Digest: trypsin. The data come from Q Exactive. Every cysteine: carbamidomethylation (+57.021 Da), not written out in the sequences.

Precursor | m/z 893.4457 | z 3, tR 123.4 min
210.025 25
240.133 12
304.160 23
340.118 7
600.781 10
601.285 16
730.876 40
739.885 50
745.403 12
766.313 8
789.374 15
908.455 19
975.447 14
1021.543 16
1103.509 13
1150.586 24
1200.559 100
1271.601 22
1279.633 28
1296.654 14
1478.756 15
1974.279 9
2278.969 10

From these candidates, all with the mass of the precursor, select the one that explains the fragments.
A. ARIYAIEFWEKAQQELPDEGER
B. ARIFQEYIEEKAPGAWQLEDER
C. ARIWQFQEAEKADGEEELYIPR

Option B.

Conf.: 0.99
Peak assignments:
mz,ion
304.160,y2+
789.374,y6+
975.447,y7+
1103.509,y9+
1200.559,y10+
600.781,y10++
1271.601,y11+
745.403,b6+
908.455,b7+
1021.543,b8+
1150.586,b9+
1279.633,b10+
1478.756,b12+
739.885,b12++
730.876,b12-H2O++